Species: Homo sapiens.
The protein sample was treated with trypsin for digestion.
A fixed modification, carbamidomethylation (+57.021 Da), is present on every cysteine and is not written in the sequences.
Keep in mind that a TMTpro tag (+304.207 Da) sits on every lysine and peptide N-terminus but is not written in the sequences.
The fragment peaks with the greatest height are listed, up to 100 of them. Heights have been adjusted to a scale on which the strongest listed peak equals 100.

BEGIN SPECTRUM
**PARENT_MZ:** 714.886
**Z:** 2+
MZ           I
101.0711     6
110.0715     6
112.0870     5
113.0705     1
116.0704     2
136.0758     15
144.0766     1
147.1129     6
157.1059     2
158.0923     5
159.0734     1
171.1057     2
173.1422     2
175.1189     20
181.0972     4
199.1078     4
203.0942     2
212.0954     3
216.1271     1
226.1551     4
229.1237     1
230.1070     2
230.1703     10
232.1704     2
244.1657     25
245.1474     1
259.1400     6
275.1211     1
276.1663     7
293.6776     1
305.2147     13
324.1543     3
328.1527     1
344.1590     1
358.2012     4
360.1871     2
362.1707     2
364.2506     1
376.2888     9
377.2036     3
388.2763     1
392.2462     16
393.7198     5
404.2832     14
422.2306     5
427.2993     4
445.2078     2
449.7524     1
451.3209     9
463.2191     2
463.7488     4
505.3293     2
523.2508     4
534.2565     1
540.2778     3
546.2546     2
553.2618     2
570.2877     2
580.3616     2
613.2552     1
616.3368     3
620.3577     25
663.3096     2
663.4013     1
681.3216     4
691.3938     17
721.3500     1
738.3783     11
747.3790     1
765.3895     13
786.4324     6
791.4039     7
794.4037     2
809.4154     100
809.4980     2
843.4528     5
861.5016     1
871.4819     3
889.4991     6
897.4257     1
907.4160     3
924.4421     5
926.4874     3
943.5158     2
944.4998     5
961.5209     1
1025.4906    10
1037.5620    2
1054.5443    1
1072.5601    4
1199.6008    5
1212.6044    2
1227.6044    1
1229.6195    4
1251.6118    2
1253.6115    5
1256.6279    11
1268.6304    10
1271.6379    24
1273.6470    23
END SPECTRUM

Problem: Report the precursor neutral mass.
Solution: First m/z − 1.00728, then × 2: 1427.757 Da.

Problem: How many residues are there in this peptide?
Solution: Its length is 10 residues.

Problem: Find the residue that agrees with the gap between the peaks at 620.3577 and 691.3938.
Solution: With a residue mass of 71.0371, alanine (A) matches the gap of 71.0361.

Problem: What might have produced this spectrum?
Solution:
1) VTDAPTYTTR | confident

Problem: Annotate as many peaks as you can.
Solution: 175.1189 -> y1 | 276.1663 -> y2 | 540.2778 -> y4 | 738.3783 -> y6 | 809.4154 -> y7 | 924.4421 -> y8 | 1025.4906 -> y9 | 404.2832 -> b1 | 505.3293 -> b2 | 620.3577 -> b3 | 691.3938 -> b4 | 889.4991 -> b6 | 158.0923 -> y1-NH3 | 259.1400 -> y2-NH3 | 360.1871 -> y3-NH3 | 523.2508 -> y4-NH3 | 721.3500 -> y6-NH3 | 791.4039 -> y7-H2O | 907.4160 -> y8-NH3 | 871.4819 -> b6-H2O | 376.2888 -> a1 | 663.4013 -> a4 | 861.5016 -> a6 | 181.0972 -> int. PT-H2O | 199.1078 -> int. PT | 344.1590 -> int. PTY-H2O | 362.1707 -> int. PTY | 463.2191 -> int. PTYT | 112.0870 -> immonium R-NH3 | 136.0758 -> immonium Y | 305.2147 -> cleaved tag

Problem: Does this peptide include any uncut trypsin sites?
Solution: It has none.